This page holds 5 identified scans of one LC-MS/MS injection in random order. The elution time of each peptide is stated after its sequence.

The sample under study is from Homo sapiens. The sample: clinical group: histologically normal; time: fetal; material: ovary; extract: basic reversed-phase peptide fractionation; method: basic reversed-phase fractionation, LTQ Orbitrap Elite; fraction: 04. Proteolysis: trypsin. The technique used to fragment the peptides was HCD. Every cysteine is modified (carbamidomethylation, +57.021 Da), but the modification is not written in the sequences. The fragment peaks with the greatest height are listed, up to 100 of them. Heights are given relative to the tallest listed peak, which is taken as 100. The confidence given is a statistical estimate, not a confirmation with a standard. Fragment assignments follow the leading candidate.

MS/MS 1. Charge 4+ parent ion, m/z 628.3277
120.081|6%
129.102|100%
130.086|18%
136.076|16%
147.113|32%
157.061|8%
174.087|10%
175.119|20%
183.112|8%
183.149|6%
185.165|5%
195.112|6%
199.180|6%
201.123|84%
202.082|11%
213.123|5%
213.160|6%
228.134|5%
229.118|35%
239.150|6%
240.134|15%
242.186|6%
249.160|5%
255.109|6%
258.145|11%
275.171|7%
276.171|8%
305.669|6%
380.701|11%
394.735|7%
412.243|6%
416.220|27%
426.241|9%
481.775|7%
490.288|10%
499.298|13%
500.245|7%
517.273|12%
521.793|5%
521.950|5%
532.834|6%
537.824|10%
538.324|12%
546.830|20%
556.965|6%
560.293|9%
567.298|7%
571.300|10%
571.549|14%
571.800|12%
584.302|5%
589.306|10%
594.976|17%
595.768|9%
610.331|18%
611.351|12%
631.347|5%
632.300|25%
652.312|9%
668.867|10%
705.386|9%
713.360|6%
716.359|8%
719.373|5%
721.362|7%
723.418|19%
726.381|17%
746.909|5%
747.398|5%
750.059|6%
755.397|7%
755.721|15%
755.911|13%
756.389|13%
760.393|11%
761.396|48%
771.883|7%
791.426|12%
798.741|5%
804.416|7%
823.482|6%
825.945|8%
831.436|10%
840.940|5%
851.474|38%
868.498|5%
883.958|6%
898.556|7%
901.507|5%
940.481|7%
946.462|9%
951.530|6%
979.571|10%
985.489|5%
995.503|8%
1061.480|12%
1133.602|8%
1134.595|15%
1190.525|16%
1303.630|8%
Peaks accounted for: 147.113 -> y1 | 275.171 -> y2 | 517.273 -> y4 | 632.300 -> y5 | 760.393 -> y6 | 380.701 -> y6 2+ | 831.436 -> y7 | 416.220 -> y7 2+ | 946.462 -> y8 | 1061.480 -> y9 | 1190.525 -> y10 | 595.768 -> y10 2+ | 1303.630 -> y11 | 652.312 -> y11 2+ | 716.359 -> y12 2+ | 761.396 -> y19 3+ | 571.300 -> y19 4+ | 804.416 -> y20 3+ | 229.118 -> b2 | 951.530 -> b8 | 584.302 -> b15 3+ | 129.102 -> y1-H2O | 130.086 -> y1-NH3 | 258.145 -> y2-NH3 | 500.245 -> y4-NH3 | 771.883 -> y13-NH3 2+ | 201.123 -> a2 | 610.331 -> int PLRNE | 723.418 -> int PLRNEL | 571.549 -> y19 4+ isotope | 571.800 -> y19 4+ 2nd isotope
Assignment: VEPLRNELQKLEDDAKDNQQK [99%]
RT: 52.6 min

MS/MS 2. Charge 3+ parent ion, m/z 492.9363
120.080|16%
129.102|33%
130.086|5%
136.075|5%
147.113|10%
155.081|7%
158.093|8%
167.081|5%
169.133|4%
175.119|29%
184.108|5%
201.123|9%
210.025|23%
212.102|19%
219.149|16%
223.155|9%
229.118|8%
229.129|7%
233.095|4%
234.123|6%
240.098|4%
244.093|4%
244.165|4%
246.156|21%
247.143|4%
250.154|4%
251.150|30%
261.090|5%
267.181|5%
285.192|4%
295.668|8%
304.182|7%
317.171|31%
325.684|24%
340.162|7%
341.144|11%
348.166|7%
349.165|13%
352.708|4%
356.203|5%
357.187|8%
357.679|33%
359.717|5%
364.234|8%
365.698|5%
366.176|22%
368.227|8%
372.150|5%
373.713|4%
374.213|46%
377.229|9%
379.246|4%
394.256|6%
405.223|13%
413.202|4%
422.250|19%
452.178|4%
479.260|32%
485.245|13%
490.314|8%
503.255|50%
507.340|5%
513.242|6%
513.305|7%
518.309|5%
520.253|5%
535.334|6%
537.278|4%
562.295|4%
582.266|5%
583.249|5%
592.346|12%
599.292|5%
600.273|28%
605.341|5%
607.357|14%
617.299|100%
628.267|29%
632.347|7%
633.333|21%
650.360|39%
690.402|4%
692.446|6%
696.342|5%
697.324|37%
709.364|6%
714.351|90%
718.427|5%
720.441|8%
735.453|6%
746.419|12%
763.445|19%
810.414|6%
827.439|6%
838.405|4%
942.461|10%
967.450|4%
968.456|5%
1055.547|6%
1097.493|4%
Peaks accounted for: 175.119 -> y1 | 246.156 -> y2 | 374.213 -> y3 | 503.255 -> y4 | 617.299 -> y5 | 714.351 -> y6 | 357.679 -> y6 2+ | 827.439 -> y7 | 942.461 -> y8 | 1055.547 -> y9 | 285.192 -> b2 | 422.250 -> b3 | 535.334 -> b4 | 650.360 -> b5 | 325.684 -> b5 2+ | 763.445 -> b6 | 158.093 -> y1-NH3 | 229.129 -> y2-NH3 | 356.203 -> y3-H2O | 357.187 -> y3-NH3 | 485.245 -> y4-H2O | 599.292 -> y5-H2O | 600.273 -> y5-NH3 | 696.342 -> y6-H2O | 697.324 -> y6-NH3 | 349.165 -> y6-NH3 2+ | 810.414 -> y7-NH3 | 267.181 -> b2-H2O | 405.223 -> b3-NH3 | 518.309 -> b4-NH3 | 632.347 -> b5-H2O | 633.333 -> b5-NH3 | 317.171 -> b5-NH3 2+ | 746.419 -> b6-NH3 | 373.713 -> b6-NH3 2+ | 479.260 -> b8-NH3 2+ | 394.256 -> a3 | 507.340 -> a4 | 735.453 -> a6 | 184.108 -> int PN-CO | 201.123 -> int ID-CO | 212.102 -> int PN | 223.155 -> int IH-CO | 229.118 -> int ID | 244.093 -> int NE | 251.150 -> int IH | 341.144 -> int PNE | 364.234 -> int IHI | 366.176 -> int HID | 372.150 -> int NEQ
Assignment: (carb)-KIHIDLPNEQAR [99%]
RT: 44.2 min

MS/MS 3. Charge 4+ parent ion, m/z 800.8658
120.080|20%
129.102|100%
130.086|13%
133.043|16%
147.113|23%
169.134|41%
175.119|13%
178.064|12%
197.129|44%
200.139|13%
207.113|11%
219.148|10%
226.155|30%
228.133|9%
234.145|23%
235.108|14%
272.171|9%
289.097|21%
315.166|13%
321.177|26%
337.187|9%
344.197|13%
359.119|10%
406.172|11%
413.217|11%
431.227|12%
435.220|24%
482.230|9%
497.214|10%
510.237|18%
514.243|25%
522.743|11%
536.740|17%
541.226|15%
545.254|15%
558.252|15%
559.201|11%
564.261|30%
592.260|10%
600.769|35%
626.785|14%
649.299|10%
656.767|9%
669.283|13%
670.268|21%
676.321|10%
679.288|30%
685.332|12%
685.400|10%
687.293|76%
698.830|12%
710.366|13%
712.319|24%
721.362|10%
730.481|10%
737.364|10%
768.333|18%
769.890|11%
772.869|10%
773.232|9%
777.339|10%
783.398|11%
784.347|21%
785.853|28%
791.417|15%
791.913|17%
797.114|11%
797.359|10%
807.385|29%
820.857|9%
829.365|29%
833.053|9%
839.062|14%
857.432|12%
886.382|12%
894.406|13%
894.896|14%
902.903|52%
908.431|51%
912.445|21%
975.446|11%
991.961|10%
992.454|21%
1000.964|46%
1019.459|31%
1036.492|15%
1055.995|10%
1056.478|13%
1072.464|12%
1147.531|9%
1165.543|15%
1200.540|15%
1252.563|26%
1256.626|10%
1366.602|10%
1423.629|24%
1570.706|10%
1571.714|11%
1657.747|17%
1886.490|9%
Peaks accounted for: 147.113 -> y1 | 234.145 -> y2 | 321.177 -> y3 | 435.220 -> y4 | 564.261 -> y5 | 679.288 -> y6 | 807.385 -> y7 | 908.431 -> y8 | 1036.492 -> y9 | 1165.543 -> y10 | 1252.563 -> y11 | 626.785 -> y11 2+ | 1366.602 -> y12 | 1423.629 -> y13 | 712.319 -> y13 2+ | 1570.706 -> y14 | 785.853 -> y14 2+ | 829.365 -> y15 2+ | 902.903 -> y16 2+ | 1000.964 -> y18 2+ | 200.139 -> b2 | 315.166 -> b3 | 558.252 -> b5 | 687.293 -> b6 | 784.347 -> b7 | 912.445 -> b8 | 1072.464 -> b9 | 536.740 -> b9 2+ | 1200.540 -> b10 | 600.769 -> b10 2+ | 649.299 -> b11 2+ | 698.830 -> b12 2+ | 129.102 -> y1-H2O | 130.086 -> y1-NH3 | 1019.459 -> y9-NH3 | 510.237 -> y9-NH3 2+ | 1147.531 -> y10-H2O | 777.339 -> y14-NH3 2+ | 820.857 -> y15-NH3 2+ | 991.961 -> y18-H2O 2+ | 992.454 -> y18-NH3 2+ | 1055.995 -> y19-H2O 2+ | 1056.478 -> y19-NH3 2+ | 541.226 -> b5-NH3 | 669.283 -> b6-H2O | 670.268 -> b6-NH3 | 592.260 -> b10-NH3 2+ | 169.134 -> int PV-CO | 197.129 -> int PV | 207.113 -> int FS-CO | 226.155 -> int PK | 235.108 -> int FS | 289.097 -> int CQ | 344.197 -> int PVF | 359.119 -> int DNE | 406.172 -> int SFGN | 431.227 -> int PVFS | 514.243 -> int PKCQ | 710.366 -> int PKCQPV | 120.080 -> F immonium | 133.043 -> C(cam) immonium | 1571.714 -> y14 isotope
Assignment: KADNEEPKCQPVFSFGNSEQTKDENSSK [99%]
RT: 33.9 min

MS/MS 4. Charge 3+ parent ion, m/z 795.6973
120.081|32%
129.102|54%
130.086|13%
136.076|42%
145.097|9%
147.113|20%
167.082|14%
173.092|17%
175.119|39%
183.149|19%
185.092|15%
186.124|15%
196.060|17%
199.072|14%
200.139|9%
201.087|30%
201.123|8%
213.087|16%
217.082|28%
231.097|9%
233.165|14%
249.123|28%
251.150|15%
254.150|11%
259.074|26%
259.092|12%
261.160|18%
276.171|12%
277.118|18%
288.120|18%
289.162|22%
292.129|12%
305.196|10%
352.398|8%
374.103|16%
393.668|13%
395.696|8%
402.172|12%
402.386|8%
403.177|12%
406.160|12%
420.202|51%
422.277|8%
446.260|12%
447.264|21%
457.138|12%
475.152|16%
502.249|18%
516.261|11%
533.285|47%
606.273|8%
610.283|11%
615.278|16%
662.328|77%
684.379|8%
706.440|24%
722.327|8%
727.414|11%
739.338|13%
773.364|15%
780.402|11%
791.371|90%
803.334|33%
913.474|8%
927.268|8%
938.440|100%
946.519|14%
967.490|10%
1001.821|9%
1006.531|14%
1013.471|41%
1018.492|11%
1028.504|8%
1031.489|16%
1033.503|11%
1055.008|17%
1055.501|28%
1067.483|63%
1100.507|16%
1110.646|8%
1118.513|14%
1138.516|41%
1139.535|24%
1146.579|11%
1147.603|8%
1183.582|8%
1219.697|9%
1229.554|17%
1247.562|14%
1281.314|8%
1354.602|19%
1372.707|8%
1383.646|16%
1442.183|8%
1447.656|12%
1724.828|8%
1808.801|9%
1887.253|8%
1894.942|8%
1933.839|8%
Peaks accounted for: 175.119 -> y1 | 289.162 -> y2 | 420.202 -> y3 | 533.285 -> y4 | 662.328 -> y5 | 791.371 -> y6 | 938.440 -> y7 | 1067.483 -> y8 | 1138.516 -> y9 | 1354.602 -> y11 | 1055.008 -> y18 2+ | 1031.489 -> b9 | 1118.513 -> b10 | 1247.562 -> b11 | 403.177 -> y3-NH3 | 516.261 -> y4-NH3 | 773.364 -> y6-H2O | 213.087 -> b2-CH4SO | 259.074 -> b2-H2O | 374.103 -> b3-H2O | 475.152 -> b4-H2O | 803.334 -> b7-H2O | 402.172 -> b7-H2O 2+ | 967.490 -> b9-CH4SO | 1013.471 -> b9-H2O | 1100.507 -> b10-H2O | 1229.554 -> b11-H2O | 615.278 -> b11-H2O 2+ | 1383.646 -> b13-CH4SO | 145.097 -> int TA-CO | 173.092 -> int TA | 199.072 -> int DT-H2O | 201.087 -> int EA | 201.123 -> int LS | 217.082 -> int DT | 231.097 -> int EE-CO | 249.123 -> int EF-CO | 259.092 -> int EE | 277.118 -> int EF | 288.120 -> int DTA | 406.160 -> int EFE | 120.081 -> F immonium | 1055.501 -> y18 2+ isotope
Assignment: EM(ox)DTARTPLSEAEFEEIMNR [99%]
RT: 59.6 min

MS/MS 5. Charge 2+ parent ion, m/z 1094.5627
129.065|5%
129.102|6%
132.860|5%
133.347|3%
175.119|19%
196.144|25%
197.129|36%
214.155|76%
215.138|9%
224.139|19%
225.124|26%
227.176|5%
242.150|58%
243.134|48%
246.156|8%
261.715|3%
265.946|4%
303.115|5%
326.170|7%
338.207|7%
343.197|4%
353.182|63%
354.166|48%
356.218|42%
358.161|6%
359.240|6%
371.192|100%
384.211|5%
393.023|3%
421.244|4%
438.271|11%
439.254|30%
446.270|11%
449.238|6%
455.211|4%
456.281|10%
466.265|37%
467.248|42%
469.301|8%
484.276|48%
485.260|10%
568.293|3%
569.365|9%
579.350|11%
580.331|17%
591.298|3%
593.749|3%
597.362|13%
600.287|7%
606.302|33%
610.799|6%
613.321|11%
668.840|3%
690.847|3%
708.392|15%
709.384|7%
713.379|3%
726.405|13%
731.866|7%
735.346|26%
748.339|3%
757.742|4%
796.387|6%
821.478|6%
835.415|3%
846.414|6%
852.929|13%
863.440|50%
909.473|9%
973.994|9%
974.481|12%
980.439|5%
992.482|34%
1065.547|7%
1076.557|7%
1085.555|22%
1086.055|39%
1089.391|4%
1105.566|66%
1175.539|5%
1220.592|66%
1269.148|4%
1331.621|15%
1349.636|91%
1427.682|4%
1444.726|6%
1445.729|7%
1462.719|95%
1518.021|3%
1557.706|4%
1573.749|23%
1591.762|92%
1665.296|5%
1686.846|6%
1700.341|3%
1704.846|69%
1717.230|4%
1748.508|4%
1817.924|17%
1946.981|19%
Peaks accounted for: 175.119 -> y1 | 246.156 -> y2 | 359.240 -> y3 | 446.270 -> y4 | 606.302 -> y5 | 735.346 -> y6 | 863.440 -> y7 | 992.482 -> y8 | 1105.566 -> y9 | 1220.592 -> y10 | 610.799 -> y10 2+ | 1349.636 -> y11 | 1462.719 -> y12 | 731.866 -> y12 2+ | 1591.762 -> y13 | 796.387 -> y13 2+ | 1704.846 -> y14 | 852.929 -> y14 2+ | 1817.924 -> y15 | 909.473 -> y15 2+ | 1946.981 -> y16 | 973.994 -> y16 2+ | 242.150 -> b2 | 371.192 -> b3 | 484.276 -> b4 | 597.362 -> b5 | 726.405 -> b6 | 846.414 -> y7-NH3 | 974.481 -> y8-H2O | 1331.621 -> y11-H2O | 1573.749 -> y13-H2O | 1686.846 -> y14-H2O | 224.139 -> b2-H2O | 225.124 -> b2-NH3 | 353.182 -> b3-H2O | 354.166 -> b3-NH3 | 466.265 -> b4-H2O | 467.248 -> b4-NH3 | 579.350 -> b5-H2O | 580.331 -> b5-NH3 | 708.392 -> b6-H2O | 821.478 -> b7-H2O | 1065.547 -> b9-H2O | 214.155 -> a2 | 343.197 -> a3 | 456.281 -> a4 | 569.365 -> a5 | 1085.555 -> precursor-H2O 2+ | 1086.055 -> precursor-NH3 2+ | 215.138 -> int IE-CO | 227.176 -> int IL | 243.134 -> int IE | 338.207 -> int IEI-H2O | 356.218 -> int IEI | 358.161 -> int LED | 469.301 -> int IEIL | 485.260 -> int EILE
Assignment: QIEILELEDLEKECSLAR [99%]
RT: 64.2 min